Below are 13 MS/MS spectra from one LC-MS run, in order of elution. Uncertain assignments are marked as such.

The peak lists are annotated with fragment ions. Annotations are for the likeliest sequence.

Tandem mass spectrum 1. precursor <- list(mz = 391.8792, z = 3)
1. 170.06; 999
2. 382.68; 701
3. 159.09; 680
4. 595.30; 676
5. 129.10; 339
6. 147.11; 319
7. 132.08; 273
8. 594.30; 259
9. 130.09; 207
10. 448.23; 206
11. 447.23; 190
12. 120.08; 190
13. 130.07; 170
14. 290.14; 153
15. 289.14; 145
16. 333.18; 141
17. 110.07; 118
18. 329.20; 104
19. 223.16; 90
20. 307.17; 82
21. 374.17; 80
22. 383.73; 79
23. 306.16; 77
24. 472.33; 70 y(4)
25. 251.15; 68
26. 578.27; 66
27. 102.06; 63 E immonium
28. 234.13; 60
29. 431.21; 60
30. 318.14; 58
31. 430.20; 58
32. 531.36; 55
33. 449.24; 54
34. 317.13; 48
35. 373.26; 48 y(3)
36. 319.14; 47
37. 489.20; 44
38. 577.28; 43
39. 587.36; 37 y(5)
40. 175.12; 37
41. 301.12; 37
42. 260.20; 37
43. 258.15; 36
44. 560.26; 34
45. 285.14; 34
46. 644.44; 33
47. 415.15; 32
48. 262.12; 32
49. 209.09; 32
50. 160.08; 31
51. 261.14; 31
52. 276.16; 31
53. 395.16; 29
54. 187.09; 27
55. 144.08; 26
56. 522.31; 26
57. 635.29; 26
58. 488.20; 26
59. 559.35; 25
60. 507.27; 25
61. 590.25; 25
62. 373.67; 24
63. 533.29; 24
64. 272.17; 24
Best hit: VKN[+0.9840]DEDVRVV
Chance of being right: 35%
Other candidates: none

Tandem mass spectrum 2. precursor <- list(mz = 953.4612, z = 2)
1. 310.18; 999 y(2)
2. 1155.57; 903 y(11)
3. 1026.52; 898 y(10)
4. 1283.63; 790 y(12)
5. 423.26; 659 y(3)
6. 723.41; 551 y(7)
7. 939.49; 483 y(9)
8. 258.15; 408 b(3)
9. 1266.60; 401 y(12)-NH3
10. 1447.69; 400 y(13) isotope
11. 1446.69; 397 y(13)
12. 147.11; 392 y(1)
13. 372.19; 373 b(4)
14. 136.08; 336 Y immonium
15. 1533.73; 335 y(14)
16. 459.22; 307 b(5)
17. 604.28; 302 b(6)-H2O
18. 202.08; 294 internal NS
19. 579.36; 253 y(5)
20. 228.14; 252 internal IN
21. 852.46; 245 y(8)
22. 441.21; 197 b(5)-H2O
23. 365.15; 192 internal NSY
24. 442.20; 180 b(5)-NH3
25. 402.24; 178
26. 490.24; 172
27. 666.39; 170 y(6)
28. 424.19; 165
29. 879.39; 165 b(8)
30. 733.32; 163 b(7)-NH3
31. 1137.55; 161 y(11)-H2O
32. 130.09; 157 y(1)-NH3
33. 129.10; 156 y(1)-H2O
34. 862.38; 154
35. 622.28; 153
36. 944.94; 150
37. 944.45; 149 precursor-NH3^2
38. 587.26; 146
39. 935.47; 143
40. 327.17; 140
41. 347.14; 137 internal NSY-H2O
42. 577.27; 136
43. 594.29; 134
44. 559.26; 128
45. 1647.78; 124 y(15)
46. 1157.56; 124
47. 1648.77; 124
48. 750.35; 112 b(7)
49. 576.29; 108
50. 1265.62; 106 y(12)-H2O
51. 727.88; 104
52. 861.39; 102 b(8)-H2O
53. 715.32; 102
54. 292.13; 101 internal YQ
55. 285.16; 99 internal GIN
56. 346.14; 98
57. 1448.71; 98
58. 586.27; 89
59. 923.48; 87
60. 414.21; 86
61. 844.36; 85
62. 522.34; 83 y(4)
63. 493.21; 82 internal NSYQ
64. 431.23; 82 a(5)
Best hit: SGINSYQESSEGSGVIYK picked at isotope +1
Chance of being right: 99%
Other candidates: none
Molecular formula: C81H125N21O32
Bonds covered: 15 of 17
Stretches of unproven order: S1-I3

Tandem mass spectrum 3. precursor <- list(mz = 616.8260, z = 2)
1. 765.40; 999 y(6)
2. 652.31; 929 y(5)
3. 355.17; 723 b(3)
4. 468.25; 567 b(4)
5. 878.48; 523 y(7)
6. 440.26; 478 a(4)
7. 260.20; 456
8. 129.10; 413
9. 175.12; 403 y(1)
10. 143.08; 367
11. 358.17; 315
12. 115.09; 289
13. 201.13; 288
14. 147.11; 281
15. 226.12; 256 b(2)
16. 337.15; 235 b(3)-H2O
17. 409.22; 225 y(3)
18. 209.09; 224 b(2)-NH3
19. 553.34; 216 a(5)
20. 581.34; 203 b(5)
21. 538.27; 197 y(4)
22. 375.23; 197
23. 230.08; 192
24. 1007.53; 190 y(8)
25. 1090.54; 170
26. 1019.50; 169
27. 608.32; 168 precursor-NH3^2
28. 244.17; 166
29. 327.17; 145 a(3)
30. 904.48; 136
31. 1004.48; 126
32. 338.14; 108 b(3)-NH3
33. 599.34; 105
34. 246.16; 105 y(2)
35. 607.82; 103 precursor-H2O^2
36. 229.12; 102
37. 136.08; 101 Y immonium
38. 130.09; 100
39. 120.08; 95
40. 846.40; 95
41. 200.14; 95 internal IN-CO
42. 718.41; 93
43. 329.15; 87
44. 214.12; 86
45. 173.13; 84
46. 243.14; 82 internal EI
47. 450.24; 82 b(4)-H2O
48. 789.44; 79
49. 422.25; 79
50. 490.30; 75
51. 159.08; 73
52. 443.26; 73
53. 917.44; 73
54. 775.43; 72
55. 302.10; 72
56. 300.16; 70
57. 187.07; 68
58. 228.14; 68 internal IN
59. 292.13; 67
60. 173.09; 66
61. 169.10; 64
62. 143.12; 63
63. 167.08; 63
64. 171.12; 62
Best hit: KN[-17.0265]EIINEYAR
Chance of being right: 75%
Other candidates: none

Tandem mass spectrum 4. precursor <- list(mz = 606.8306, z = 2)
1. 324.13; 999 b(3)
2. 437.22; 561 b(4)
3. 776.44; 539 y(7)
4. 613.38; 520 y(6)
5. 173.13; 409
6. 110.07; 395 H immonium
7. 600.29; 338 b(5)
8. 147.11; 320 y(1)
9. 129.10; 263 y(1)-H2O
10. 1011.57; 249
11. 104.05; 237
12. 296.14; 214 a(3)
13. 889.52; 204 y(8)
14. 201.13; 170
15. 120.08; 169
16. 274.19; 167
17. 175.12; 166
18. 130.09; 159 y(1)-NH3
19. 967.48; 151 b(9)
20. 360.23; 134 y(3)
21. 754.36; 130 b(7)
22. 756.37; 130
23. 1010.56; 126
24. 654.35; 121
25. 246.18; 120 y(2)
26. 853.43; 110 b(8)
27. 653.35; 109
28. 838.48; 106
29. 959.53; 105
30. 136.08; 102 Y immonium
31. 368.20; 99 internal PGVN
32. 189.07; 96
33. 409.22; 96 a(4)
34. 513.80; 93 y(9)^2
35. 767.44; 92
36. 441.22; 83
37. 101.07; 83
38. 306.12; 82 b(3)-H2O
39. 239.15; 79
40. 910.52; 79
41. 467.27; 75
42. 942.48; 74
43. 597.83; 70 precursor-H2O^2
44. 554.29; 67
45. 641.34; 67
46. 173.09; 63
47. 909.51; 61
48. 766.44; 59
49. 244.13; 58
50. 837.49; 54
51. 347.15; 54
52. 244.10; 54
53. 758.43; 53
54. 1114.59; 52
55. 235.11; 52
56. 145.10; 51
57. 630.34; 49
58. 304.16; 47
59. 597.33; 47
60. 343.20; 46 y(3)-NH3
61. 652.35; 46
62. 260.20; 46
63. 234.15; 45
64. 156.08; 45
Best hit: [+27.9949]-GTHIYPGVNVK
Chance of being right: 65%
Other candidates: GT[+27.9949]HIYPGVNVK, probability 20%
Too few site-determining ions to place the modification firmly.

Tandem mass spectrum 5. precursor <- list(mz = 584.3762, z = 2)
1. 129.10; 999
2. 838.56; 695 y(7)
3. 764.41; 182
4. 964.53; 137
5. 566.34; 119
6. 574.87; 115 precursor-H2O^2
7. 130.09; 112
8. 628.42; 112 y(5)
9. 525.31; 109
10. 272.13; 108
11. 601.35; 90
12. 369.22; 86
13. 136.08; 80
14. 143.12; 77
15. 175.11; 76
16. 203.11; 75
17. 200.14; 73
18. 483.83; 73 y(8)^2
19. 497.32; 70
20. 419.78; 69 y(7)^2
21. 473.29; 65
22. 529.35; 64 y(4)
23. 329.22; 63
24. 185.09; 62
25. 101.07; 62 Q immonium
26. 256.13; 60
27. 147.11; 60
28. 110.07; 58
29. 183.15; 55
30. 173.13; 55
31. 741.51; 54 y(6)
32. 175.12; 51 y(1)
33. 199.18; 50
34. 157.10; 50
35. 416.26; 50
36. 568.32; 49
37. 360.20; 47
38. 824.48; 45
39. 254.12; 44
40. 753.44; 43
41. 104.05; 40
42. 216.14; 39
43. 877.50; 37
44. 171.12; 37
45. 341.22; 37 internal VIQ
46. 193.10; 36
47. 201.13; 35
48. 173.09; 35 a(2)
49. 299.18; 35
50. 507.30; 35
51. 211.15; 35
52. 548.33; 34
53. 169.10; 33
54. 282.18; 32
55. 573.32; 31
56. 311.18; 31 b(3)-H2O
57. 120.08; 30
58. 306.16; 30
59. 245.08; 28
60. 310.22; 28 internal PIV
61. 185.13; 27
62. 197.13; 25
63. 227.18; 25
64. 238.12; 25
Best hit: EAKPIVIQLR picked at isotope +1
Chance of being right: 99%
Other candidates: none
Molecular formula: C53H95N15O14
Bonds covered: 6 of 9
Stretches of unproven order: E1-A2, I7-L9

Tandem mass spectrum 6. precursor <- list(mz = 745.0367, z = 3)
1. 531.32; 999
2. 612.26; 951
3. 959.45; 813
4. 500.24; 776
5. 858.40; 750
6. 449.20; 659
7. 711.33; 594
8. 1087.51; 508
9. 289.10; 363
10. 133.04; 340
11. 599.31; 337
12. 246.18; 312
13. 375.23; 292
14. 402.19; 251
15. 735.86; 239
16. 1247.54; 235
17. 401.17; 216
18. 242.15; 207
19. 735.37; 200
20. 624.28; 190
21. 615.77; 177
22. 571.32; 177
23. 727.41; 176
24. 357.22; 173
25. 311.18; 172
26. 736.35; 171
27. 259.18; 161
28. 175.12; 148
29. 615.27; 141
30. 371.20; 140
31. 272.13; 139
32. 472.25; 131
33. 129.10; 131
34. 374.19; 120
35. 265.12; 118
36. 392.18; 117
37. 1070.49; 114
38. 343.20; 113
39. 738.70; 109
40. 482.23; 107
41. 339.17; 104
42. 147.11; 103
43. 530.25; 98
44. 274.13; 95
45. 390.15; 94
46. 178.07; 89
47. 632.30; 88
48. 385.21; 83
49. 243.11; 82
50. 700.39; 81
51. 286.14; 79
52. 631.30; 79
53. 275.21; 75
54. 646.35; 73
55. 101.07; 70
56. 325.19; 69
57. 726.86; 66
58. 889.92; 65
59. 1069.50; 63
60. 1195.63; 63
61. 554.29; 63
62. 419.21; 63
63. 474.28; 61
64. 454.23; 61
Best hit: not identified

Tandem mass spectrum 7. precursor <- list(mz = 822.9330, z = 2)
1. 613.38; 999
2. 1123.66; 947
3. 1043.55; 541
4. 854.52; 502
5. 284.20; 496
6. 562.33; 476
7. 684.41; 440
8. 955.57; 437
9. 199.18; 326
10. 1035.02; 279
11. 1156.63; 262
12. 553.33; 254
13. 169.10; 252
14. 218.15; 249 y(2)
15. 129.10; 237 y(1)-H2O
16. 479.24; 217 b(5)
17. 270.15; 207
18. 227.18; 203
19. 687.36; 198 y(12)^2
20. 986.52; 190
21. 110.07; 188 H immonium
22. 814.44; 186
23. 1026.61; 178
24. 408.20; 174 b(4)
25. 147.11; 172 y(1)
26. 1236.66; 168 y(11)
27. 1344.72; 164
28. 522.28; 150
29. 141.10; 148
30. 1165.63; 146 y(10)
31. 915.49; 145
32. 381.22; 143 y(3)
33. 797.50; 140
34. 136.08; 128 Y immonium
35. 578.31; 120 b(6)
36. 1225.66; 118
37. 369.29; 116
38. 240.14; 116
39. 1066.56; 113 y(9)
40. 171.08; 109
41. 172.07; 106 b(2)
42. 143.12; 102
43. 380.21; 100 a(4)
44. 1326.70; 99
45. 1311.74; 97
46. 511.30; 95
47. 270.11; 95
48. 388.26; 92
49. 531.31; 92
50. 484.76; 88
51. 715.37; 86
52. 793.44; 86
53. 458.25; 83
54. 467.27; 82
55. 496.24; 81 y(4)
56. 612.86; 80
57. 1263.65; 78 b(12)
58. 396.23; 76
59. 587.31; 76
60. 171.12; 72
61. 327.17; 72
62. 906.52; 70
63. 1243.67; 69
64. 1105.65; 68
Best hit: GNVHAVEQSILDYAK picked at isotope +1
Chance of being right: 99%
Other candidates: none
Molecular formula: C72H114N20O24
Bonds covered: 9 of 14
Stretches of unproven order: G1-N2, E7-L11

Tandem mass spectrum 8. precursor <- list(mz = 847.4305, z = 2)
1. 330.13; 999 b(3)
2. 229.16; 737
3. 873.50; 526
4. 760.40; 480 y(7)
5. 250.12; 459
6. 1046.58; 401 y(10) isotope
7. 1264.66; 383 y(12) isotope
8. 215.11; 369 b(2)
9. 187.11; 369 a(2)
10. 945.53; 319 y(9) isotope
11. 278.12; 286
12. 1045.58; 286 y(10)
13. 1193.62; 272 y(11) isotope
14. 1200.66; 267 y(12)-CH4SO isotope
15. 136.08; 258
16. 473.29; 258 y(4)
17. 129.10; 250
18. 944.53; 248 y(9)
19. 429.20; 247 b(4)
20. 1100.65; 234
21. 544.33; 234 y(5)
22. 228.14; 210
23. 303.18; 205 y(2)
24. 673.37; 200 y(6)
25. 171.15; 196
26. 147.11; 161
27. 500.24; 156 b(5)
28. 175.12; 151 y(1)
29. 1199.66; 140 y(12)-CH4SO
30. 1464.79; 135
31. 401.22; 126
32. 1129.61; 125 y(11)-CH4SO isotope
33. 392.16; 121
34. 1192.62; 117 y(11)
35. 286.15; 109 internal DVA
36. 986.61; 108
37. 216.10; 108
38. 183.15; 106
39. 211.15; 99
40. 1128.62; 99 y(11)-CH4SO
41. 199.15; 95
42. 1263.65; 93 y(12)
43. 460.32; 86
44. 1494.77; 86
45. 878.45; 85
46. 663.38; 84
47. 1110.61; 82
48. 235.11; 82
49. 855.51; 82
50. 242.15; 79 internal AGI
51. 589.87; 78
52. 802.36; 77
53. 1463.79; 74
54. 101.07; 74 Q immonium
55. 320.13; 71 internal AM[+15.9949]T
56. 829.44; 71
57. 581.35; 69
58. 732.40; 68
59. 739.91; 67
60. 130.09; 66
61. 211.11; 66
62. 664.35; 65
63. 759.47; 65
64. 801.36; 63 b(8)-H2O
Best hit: DVDVAM[+15.9949]TALSEAGIQR picked at isotope +2
Chance of being right: 99%
Other candidates: none
Molecular formula: C69H118N20O27S
Bonds covered: 12 of 15
Stretches of unproven order: D1-V2, A8-L9, G13-I14

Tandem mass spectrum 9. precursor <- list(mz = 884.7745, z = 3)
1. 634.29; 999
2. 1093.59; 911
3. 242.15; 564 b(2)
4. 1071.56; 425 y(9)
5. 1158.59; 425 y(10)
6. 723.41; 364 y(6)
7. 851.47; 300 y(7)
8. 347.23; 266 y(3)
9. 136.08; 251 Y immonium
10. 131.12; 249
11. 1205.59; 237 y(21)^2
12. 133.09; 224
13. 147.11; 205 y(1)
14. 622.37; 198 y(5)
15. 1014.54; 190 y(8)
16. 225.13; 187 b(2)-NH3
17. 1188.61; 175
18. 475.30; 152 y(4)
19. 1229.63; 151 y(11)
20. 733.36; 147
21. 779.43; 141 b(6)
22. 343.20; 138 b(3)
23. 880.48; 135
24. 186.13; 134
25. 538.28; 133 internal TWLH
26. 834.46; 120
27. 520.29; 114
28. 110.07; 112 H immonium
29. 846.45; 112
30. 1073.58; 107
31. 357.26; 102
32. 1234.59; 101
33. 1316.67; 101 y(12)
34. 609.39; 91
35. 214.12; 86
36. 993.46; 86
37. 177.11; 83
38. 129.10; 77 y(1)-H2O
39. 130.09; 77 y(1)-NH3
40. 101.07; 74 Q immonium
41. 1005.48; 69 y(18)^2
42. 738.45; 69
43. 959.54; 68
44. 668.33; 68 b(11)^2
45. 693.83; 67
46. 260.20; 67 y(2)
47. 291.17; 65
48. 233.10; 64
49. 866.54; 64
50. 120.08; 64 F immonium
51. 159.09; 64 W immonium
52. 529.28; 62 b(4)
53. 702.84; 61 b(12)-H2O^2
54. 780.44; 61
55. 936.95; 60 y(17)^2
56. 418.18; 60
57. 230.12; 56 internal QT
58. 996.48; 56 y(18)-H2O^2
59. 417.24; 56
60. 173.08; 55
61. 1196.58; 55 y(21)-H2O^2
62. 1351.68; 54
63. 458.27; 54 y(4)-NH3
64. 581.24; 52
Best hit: IQTWLHPDQDTSASGYQTFQSLK picked at isotope +1
Chance of being right: 99%
Other candidates: none
Molecular formula: C118H175N31O39
Bonds covered: 17 of 22
Stretches of unproven order: I1-Q2, P7-T11

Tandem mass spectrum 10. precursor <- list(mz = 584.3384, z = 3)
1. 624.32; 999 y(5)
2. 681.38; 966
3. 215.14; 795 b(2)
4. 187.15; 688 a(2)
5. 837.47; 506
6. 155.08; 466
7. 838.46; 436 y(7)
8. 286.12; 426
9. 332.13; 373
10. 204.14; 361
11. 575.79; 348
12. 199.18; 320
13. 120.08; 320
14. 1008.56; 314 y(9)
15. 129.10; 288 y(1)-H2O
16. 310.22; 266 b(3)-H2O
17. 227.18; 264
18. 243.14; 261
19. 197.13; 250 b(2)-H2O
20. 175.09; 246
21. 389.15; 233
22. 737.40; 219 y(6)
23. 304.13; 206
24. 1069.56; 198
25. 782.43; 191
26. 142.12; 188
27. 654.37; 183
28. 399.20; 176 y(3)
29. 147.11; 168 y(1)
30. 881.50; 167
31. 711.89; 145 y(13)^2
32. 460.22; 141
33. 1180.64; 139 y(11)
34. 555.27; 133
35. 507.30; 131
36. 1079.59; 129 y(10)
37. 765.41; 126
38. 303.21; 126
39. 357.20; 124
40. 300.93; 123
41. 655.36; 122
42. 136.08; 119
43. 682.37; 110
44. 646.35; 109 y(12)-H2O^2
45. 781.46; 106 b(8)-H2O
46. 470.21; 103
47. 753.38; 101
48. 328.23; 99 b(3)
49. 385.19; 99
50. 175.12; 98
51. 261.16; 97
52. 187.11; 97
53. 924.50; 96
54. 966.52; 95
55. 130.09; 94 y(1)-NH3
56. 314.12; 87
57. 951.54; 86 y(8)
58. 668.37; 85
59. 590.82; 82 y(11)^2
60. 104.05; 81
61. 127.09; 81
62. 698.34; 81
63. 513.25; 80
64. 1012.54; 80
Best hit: ITILETAGLTLPQHDK picked at isotope +1
Chance of being right: 99%
Other candidates: none
Molecular formula: C78H132N20O25
Bonds covered: 11 of 15
Stretches of unproven order: I1-T2, L4-E5, P12-Q13, H14-D15

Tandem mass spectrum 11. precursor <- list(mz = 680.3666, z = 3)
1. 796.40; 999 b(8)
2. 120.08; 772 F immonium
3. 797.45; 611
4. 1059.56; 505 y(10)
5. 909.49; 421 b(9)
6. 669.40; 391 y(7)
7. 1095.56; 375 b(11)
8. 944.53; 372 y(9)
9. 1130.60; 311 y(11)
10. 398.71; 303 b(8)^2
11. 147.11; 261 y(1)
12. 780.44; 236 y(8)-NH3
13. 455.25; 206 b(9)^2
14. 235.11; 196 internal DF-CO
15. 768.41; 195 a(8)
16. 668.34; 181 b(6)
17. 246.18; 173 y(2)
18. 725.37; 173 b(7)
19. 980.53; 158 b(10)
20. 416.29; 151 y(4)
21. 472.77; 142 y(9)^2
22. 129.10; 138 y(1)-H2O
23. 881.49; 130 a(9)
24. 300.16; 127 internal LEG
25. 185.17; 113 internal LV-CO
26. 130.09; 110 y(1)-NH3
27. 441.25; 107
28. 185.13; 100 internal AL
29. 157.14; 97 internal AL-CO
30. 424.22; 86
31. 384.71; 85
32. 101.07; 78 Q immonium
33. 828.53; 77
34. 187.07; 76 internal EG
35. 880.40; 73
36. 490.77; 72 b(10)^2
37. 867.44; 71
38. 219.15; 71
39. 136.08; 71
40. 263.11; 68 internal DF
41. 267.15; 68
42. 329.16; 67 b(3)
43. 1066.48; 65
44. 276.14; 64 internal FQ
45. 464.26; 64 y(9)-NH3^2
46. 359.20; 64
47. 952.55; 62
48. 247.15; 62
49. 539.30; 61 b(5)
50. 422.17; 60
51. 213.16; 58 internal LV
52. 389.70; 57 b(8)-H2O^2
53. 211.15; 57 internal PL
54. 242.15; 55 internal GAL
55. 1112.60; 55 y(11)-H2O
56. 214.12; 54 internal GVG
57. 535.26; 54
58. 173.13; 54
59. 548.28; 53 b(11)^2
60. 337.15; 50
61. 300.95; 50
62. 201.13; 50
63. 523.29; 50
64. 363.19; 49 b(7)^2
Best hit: GDRPLEGALADFQN[-17.0265]GVGLVK
Chance of being right: 70%
Other candidates: none

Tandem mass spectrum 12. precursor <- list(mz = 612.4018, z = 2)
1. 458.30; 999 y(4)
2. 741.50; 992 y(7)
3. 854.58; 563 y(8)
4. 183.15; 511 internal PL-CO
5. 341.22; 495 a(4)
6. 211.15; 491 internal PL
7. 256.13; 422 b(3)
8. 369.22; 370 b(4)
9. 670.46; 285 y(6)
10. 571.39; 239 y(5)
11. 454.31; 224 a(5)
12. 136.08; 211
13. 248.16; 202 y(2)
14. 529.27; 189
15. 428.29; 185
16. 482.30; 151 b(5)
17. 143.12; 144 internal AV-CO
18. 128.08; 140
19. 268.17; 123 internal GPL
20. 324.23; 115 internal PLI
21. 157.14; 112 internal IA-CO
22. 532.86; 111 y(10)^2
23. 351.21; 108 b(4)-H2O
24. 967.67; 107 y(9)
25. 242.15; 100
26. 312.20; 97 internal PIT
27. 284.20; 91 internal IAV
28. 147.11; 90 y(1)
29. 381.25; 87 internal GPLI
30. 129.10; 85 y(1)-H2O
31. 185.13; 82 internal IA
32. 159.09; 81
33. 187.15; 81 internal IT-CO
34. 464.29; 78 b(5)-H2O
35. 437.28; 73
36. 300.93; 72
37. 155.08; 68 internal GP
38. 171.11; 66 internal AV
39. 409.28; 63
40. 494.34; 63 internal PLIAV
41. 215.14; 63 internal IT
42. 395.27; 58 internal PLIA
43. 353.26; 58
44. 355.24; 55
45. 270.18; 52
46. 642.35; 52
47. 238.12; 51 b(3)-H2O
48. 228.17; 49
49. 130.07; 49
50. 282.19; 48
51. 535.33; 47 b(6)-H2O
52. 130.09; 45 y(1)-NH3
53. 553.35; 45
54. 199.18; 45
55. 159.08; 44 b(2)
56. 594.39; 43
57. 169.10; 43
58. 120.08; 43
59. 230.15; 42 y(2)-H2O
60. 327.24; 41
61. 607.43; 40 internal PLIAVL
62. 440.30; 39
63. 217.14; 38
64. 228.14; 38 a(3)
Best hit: TGPLIAVLPITK picked at isotope +1
Chance of being right: 99%
Other candidates: none
Molecular formula: C58H103N13O15
Bonds covered: 9 of 11
Stretches of unproven order: T1-G2, P9-I10

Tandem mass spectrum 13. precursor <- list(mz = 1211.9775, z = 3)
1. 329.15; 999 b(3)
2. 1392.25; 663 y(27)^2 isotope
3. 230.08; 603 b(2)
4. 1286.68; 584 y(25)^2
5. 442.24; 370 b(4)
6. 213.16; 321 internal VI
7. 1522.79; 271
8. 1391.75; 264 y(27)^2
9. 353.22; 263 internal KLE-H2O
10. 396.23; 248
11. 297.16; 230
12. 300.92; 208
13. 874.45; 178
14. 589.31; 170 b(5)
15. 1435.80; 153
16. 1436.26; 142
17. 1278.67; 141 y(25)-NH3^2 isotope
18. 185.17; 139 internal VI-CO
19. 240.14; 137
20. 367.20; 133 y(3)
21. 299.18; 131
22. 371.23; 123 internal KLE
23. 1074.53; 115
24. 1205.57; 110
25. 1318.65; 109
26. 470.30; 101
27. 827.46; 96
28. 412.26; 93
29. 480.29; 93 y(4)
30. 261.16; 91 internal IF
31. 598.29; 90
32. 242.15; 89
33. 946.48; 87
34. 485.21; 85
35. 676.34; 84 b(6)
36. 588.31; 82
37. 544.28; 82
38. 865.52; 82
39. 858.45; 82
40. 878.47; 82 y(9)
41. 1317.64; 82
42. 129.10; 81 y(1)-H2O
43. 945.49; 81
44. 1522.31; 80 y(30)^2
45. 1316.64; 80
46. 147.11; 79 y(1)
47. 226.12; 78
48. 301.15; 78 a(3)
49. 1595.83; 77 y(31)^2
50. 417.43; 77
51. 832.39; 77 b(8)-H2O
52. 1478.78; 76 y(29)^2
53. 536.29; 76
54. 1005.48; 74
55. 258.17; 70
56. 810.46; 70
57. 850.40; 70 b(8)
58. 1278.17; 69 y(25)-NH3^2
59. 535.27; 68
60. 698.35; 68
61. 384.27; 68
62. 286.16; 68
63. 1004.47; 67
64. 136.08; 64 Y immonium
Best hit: DNVIFSSSPIPGNTASVNQVINKLEEGGANVIYGK picked at isotope +2
Chance of being right: 90%
Other candidates: none
Molecular formula: C159H255N43O54
Bonds covered: 11 of 34
Stretches of unproven order: D1-N2, P9-I10, P11-E26, G27-V31, Y33-G34

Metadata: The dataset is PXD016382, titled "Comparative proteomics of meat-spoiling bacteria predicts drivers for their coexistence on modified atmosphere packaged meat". The peptides come from proteins digested with trypsin. The spectra come from Q Exactive HF-X, and fragmentation was by HCD.